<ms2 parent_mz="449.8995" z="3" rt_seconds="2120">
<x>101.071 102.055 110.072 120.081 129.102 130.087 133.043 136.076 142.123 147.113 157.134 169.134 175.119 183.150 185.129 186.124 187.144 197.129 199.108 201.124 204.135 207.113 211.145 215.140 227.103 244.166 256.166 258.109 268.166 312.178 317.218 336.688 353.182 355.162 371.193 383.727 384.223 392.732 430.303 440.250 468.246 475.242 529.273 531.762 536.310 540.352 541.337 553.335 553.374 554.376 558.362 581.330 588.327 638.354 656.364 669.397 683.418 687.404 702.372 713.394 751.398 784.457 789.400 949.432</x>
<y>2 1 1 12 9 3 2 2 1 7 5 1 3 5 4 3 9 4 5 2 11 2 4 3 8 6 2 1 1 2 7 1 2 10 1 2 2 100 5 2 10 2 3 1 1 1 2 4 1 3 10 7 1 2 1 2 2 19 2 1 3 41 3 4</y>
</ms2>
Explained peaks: a(2)+ = 157.13 | y(7)+ = 949.43 | b(2)+ = 185.13 | y(1)+ = 175.12 | y(6)+ = 789.40 | imm(Y) = 136.08 | y(3)+ = 475.24 | imm(C(cam)) = 133.04 | y(5)+ = 702.37 | y(2)+ = 312.18 | imm(H) = 110.07 | y(4)+ = 588.33 | y(8)++ = 531.76 | b(3)-H2O+ = 268.17
Assignment: LATLC(cam)SNLYHR (fairly confident, 90%)
Modified residues: carbamidomethylation on C5
Precursor mass error: +0.1 ppm
Backbone bonds with an ion: 9 of 10
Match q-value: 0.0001
Neutral mass: 1346.677 Da
Residues the ladder does not order: L1-A2

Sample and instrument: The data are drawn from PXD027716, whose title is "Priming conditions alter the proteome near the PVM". Species: Mus musculus. Sample conditions: strain: T. gondii ME49 expressing GFP and luciferase; material: bone marrow-derived dendritic cells; treatment: Toxoplasma gondii infection; time: 2 h post-infection. Digestion protease: trypsin. Fragmentation by HCD; spectra measured on Q Exactive HF.